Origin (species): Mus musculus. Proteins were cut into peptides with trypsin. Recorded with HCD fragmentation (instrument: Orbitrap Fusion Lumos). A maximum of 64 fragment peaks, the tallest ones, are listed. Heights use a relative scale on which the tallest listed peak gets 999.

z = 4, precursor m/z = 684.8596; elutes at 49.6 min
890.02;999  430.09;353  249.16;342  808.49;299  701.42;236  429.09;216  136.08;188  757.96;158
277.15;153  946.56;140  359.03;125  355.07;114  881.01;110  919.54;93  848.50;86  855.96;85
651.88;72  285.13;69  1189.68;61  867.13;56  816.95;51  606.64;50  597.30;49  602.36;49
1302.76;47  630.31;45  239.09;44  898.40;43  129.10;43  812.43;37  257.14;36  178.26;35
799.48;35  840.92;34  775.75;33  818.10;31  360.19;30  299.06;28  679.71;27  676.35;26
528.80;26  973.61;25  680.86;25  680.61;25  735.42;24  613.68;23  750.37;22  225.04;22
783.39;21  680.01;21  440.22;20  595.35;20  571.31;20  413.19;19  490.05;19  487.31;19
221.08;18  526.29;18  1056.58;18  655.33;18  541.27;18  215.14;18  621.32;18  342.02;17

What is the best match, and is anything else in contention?
HFQLEQDKPKEQTAHAFVNVLTR
Estimated probability: 99%
Other contenders: -

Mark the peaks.
  602.36 y5
  701.42 y6
  848.50 y7
  919.54 y8
  1056.58 y9
  528.80 y9++
  855.96 y15++
  613.68 y16+++
  818.10 y21+++
  867.13 y22+++
  285.13 b2
  413.19 b3
  526.29 b4
  655.33 b5
  783.39 b6
  898.40 b7
  840.92 b14++
  606.64 b15+++
  630.31 b16+++
  750.37 b19+++
  257.14 a2
  680.61 prec-NH3++++
  680.86 prec-NH3++++ isotope

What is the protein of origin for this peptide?
Fatty acid synthase (Fasn, P19096), residues 1509 to 1531.